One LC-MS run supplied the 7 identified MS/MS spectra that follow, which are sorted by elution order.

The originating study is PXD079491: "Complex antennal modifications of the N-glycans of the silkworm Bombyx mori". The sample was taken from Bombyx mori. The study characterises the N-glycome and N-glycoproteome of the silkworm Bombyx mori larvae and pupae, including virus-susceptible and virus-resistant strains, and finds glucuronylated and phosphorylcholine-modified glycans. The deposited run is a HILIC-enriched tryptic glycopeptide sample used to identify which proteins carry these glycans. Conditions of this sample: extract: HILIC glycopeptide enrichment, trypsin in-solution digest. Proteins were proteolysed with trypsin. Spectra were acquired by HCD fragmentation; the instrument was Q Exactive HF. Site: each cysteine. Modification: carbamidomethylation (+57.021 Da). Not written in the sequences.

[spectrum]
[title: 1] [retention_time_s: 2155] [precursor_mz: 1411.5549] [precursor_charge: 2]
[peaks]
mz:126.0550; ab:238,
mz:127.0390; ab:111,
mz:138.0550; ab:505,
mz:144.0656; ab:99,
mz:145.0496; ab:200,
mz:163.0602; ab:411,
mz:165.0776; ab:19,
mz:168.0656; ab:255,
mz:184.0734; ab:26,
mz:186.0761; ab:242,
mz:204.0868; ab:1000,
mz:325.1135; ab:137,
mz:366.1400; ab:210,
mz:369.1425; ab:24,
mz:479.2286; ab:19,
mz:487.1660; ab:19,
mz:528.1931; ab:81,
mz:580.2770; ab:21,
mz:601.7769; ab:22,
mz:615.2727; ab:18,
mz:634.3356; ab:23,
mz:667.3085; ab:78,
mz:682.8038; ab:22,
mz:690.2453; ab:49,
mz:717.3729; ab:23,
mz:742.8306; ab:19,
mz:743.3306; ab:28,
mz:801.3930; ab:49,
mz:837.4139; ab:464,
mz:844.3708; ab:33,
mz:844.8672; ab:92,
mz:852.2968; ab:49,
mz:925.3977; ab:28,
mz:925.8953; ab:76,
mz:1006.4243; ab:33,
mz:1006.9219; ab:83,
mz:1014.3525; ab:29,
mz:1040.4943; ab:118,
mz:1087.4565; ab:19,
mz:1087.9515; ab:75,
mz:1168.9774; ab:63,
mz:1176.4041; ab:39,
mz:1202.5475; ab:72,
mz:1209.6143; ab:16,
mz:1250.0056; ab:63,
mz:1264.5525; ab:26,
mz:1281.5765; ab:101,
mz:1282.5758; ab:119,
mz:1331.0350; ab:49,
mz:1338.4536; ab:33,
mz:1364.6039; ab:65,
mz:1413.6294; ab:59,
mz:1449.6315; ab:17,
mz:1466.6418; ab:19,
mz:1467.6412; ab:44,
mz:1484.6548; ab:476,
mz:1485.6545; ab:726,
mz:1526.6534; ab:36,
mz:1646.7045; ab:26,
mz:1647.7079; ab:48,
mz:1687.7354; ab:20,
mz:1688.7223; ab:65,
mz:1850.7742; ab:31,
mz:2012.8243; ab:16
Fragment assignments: 479.2286 [y4]; 580.2770 [y5 +T]; 667.3085 [y6 +S]; 615.2727 [b6]; 138.0550 [ox HexNAc fragment]; 144.0656 [ox HexNAc fragment]; 168.0656 [ox HexNAc-2H2O]; 186.0761 [ox HexNAc-H2O]; 204.0868 [ox HexNAc]; 366.1400 [ox HexHexNAc]; 528.1931 [ox Hex2HexNAc]; 742.8306 [Y1++]; 844.3708 [Y2++]; 925.3977 [Y3++]; 1006.4243 [Y4++]; 1087.4565 [Y5++]; 1281.5765 [Y0]; 1484.6548 [Y1]; 1687.7354 [Y2]; 743.3306 [Y1++ isotope]; 1282.5758 [Y0 isotope]; 1485.6545 [Y1 isotope]
Plausible peptides:
- DTNGN(+1540.53)ISTSNMK (90%)

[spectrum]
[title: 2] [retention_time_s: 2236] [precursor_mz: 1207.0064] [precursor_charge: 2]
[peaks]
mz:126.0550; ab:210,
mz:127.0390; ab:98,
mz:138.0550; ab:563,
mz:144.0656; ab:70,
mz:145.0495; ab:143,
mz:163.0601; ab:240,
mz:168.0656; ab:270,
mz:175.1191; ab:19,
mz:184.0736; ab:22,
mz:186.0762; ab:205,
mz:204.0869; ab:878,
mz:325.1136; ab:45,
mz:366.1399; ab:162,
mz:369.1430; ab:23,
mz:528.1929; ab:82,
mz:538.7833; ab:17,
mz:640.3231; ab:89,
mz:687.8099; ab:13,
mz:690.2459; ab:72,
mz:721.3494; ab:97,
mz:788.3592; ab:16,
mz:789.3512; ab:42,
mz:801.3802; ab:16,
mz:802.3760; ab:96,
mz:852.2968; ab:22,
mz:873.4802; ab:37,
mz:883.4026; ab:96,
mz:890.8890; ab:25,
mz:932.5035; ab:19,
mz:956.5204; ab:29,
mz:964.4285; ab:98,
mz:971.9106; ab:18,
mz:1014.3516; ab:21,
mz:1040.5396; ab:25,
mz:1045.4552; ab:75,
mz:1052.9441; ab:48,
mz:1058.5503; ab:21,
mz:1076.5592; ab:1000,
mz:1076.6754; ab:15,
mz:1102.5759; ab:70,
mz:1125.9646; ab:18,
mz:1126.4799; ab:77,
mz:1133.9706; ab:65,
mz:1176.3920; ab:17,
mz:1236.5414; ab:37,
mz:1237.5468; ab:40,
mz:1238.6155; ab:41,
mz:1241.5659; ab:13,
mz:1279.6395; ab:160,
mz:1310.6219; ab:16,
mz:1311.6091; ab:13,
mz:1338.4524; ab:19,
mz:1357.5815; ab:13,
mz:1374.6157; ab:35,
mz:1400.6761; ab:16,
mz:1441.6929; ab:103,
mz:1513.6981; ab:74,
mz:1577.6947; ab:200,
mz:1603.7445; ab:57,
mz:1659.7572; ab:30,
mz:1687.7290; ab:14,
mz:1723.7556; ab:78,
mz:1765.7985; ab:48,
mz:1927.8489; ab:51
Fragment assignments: 175.1191 [y1 +R]; 788.3592 [y6]; 789.3512 [b7]; 138.0550 [ox HexNAc fragment]; 144.0656 [ox HexNAc fragment]; 168.0656 [ox HexNAc-2H2O]; 186.0762 [ox HexNAc-H2O]; 204.0869 [ox HexNAc]; 366.1399 [ox HexHexNAc]; 528.1929 [ox Hex2HexNAc]; 687.8099 [Y0++]; 890.8890 [Y2++]; 971.9106 [Y3++]; 1052.9441 [Y4++]; 1133.9706 [Y5++]; 1374.6157 [Y0]; 1577.6947 [Y1]; 1723.7556 [Y1+Fuc]
Plausible peptides:
- IQCN(+1038.38)ATTTM(+15.99)YR (90%)

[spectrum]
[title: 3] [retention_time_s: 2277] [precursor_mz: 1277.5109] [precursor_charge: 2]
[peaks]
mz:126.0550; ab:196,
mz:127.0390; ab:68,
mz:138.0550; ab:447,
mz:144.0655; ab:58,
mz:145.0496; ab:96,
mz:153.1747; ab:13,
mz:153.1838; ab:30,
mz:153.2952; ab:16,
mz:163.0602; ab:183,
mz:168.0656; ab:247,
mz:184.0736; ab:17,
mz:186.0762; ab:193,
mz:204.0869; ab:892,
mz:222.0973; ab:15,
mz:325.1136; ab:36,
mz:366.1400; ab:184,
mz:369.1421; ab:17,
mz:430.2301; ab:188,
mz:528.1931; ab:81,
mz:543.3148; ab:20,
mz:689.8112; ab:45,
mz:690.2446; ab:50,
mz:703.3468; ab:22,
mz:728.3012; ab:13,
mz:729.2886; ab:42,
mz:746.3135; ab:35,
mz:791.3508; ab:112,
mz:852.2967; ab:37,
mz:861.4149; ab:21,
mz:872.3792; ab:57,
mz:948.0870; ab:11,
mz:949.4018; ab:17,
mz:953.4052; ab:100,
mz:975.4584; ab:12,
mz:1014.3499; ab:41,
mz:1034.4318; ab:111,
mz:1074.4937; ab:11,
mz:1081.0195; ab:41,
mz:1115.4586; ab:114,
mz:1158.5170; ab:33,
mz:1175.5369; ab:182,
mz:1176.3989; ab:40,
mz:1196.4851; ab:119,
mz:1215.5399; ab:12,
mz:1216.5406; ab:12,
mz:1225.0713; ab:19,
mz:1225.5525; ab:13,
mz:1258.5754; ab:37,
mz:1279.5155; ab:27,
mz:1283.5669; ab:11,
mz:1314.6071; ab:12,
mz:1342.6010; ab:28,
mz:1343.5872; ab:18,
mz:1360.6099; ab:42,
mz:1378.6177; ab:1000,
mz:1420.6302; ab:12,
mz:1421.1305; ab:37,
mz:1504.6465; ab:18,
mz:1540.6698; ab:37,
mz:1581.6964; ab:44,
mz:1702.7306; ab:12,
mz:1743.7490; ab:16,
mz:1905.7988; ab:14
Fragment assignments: 430.2301 [y4]; 543.3148 [y5 +I]; 703.3468 [y6 +C]; 861.4149 [y8 +GT]; 975.4584 [y9 +N]; 746.3135 [b7]; 728.3012 [b7-H2O]; 729.2886 [b7-NH3]; 138.0550 [ox HexNAc fragment]; 144.0655 [ox HexNAc fragment]; 168.0656 [ox HexNAc-2H2O]; 186.0762 [ox HexNAc-H2O]; 204.0869 [ox HexNAc]; 366.1400 [ox HexHexNAc]; 528.1931 [ox Hex2HexNAc]; 689.8112 [Y1++]; 791.3508 [Y2++]; 872.3792 [Y3++]; 953.4052 [Y4++]; 1034.4318 [Y5++]; 1175.5369 [Y0]; 1378.6177 [Y1]; 1581.6964 [Y2]; 1743.7490 [Y3]; 1905.7988 [Y4]
Plausible peptides:
- AEN(+1378.48)GTCIPGEK (90%)

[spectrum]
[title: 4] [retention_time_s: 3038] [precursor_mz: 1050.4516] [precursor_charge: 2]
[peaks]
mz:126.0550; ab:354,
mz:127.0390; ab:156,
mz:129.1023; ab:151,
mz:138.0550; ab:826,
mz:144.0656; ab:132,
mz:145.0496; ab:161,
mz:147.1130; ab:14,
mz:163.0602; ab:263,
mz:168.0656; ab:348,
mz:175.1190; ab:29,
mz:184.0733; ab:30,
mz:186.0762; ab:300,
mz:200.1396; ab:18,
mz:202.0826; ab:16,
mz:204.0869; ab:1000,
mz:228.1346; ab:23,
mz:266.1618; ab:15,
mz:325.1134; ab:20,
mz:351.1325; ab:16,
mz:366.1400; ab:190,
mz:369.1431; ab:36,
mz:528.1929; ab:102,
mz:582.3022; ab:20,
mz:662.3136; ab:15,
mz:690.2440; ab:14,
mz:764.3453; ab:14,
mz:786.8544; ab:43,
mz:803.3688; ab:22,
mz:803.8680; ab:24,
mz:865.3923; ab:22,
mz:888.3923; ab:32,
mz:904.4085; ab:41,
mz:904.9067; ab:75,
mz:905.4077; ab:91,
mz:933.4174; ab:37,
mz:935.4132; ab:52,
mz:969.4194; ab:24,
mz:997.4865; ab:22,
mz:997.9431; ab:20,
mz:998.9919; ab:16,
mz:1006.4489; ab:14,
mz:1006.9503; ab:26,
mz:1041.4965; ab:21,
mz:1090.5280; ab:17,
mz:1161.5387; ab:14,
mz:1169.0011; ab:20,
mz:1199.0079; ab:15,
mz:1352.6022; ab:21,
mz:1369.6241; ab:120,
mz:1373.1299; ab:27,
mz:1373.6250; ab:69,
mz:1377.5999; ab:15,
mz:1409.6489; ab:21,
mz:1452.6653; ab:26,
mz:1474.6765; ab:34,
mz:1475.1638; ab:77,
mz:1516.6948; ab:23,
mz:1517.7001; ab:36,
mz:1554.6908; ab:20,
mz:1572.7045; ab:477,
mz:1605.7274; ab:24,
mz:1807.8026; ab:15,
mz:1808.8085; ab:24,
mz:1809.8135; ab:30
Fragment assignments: 147.1130 [y1 +K]; 662.3136 [y6]; 202.0826 [b2 +SN]; 129.1023 [y1-H2O]; 184.0733 [b2-H2O]; 138.0550 [ox HexNAc fragment]; 144.0656 [ox HexNAc fragment]; 168.0656 [ox HexNAc-2H2O]; 186.0762 [ox HexNAc-H2O]; 204.0869 [ox HexNAc]; 366.1400 [ox HexHexNAc]; 528.1929 [ox Hex2HexNAc]; 786.8544 [Y1++]; 888.3923 [Y2++]; 969.4194 [Y3++]; 1369.6241 [Y0]; 1572.7045 [Y1]
Plausible peptides:
- SNYETLTADNN(+730.26)K (90%)

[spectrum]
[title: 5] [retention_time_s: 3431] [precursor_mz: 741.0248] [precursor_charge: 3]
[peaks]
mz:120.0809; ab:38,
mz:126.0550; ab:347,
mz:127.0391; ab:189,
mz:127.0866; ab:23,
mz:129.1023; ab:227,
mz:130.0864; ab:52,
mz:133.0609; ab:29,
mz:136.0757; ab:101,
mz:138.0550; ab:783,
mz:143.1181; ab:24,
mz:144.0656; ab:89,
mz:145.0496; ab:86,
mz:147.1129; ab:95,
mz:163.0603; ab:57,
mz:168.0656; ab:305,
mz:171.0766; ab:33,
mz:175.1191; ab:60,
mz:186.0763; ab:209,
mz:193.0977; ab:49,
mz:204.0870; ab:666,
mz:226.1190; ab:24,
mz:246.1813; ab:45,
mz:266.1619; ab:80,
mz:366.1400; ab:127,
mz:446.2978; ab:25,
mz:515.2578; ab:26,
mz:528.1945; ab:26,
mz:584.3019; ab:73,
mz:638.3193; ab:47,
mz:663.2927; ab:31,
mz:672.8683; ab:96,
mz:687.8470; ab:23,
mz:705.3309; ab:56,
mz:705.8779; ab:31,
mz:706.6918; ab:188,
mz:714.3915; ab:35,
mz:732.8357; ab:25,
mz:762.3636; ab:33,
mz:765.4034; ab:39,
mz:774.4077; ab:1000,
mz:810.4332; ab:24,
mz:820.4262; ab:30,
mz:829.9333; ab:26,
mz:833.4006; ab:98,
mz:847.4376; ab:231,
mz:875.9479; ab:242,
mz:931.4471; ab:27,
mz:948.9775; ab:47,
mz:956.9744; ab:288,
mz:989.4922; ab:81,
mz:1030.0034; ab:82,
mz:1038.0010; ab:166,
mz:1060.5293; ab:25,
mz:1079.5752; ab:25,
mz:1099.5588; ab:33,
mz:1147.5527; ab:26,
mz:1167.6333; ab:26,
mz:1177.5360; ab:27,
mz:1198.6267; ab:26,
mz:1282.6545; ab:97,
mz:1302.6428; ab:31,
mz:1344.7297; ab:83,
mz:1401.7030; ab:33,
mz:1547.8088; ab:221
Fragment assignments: 147.1129 [y1 +K]; 246.1813 [y2 +V]; 446.2978 [y4 +TV]; 1079.5752 [y10]; 266.1619 [b2 +HK]; 1099.5588 [b10]; 1198.6267 [b11 +V]; 129.1023 [y1-H2O]; 130.0864 [y1-NH3]; 138.0550 [ox HexNAc fragment]; 144.0656 [ox HexNAc fragment]; 168.0656 [ox HexNAc-2H2O]; 186.0763 [ox HexNAc-H2O]; 204.0870 [ox HexNAc]; 366.1400 [ox HexHexNAc]; 528.1945 [ox Hex2HexNAc]; 584.3019 [Y2+++]; 638.3193 [Y3+++]; 672.8683 [Y0++]; 774.4077 [Y1++]; 847.4376 [Y1+Fuc++]; 875.9479 [Y2++]; 948.9775 [Y2+Fuc++]; 956.9744 [Y3++]; 1038.0010 [Y4++]; 1344.7297 [Y0]; 1547.8088 [Y1]; 120.0809 [imm(F)]
Plausible peptides:
- HKDAFSN(+876.32)VTVVK (90%)

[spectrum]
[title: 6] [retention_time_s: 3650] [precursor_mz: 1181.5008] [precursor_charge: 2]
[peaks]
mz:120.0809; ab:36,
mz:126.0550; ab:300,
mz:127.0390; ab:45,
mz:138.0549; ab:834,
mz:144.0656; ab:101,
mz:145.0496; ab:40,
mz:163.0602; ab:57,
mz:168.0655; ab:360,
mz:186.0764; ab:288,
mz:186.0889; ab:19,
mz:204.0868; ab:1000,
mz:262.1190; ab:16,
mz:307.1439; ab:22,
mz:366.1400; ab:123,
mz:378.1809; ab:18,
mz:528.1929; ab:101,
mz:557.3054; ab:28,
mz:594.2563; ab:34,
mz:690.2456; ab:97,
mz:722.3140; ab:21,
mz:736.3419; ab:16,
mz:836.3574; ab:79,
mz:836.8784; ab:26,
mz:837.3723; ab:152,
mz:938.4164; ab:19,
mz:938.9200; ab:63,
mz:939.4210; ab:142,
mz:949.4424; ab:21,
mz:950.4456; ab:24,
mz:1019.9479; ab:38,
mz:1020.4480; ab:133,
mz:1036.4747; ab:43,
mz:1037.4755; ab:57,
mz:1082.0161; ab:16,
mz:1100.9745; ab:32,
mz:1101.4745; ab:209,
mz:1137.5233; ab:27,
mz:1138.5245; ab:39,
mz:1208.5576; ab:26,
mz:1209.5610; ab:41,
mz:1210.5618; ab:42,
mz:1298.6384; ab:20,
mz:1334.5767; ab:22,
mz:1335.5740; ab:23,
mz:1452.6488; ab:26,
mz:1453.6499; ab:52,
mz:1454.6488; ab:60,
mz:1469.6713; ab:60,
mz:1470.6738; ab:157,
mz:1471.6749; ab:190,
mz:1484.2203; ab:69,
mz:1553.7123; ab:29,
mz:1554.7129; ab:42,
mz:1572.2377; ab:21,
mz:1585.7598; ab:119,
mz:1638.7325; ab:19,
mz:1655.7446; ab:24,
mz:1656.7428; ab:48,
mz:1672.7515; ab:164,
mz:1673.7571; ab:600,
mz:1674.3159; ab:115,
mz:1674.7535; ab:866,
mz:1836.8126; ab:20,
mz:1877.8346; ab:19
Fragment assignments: 307.1439 [y2 +CK]; 378.1809 [y3 +A]; 594.2563 [y5 +SE]; 722.3140 [y6 +Q]; 836.3574 [y7 +N]; 949.4424 [y8 +I]; 1036.4747 [y9 +S]; 1137.5233 [y10 +T]; 1208.5576 [y11 +A]; 262.1190 [b2 +FN]; 138.0549 [ox HexNAc fragment]; 144.0656 [ox HexNAc fragment]; 168.0655 [ox HexNAc-2H2O]; 186.0764 [ox HexNAc-H2O]; 204.0868 [ox HexNAc]; 366.1400 [ox HexHexNAc]; 528.1929 [ox Hex2HexNAc]; 836.8784 [Y1++]; 938.4164 [Y2++]; 1469.6713 [Y0]; 1672.7515 [Y1]; 186.0889 [int. NA]; 120.0809 [imm(F)]; 950.4456 [y8 isotope]
Plausible peptides:
- FNATSINQSEACK + an N-glycan of composition HexNAc2Hex3 (+892.317 Da) (site open) (90%)

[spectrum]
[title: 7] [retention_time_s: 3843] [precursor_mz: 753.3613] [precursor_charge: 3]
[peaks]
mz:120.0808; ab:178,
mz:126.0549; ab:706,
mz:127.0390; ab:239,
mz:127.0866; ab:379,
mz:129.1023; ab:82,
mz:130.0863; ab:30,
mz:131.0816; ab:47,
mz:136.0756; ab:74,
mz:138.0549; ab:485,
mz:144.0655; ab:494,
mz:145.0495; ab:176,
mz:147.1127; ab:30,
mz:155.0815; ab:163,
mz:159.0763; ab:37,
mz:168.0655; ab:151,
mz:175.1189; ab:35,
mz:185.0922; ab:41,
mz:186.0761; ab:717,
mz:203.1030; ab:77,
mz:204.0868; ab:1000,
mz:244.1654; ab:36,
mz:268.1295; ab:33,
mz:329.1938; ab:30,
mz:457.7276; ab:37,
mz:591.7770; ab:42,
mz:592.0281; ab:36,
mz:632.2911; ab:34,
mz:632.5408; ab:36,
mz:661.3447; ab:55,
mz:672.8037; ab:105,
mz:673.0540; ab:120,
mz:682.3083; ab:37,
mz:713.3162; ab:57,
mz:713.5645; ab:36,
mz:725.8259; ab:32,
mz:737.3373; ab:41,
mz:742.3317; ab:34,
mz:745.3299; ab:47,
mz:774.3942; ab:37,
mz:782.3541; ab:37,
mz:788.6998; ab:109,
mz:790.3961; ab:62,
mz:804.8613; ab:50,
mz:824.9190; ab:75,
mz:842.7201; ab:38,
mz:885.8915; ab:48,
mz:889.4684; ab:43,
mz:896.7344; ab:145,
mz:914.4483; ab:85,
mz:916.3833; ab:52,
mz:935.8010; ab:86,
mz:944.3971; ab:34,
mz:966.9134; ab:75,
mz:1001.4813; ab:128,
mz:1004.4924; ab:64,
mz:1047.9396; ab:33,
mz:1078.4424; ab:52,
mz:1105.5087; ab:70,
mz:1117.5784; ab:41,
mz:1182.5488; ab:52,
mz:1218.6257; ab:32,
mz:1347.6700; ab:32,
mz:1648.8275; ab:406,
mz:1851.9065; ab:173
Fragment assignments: 147.1127 [y1 +K]; 244.1654 [y2 +P]; 790.3961 [y7]; 889.4684 [y8 +V]; 1004.4924 [y9 +D]; 1117.5784 [y10 +L]; 1218.6257 [y11 +T]; 1347.6700 [y12 +E]; 774.3942 [y14++ +TV]; 203.1030 [b2 +TT]; 129.1023 [y1-H2O]; 130.0863 [y1-NH3]; 185.0922 [b2-H2O]; 138.0549 [ox HexNAc fragment]; 144.0655 [ox HexNAc fragment]; 168.0655 [ox HexNAc-2H2O]; 186.0761 [ox HexNAc-H2O]; 204.0868 [ox HexNAc]; 824.9190 [Y0++]; 1648.8275 [Y0]; 1851.9065 [Y1]
Plausible peptides:
- TTVETLDVSTTQEPK with O-linked sugar of composition HexNAc3 (+609.238 Da); the site is not settled (90%)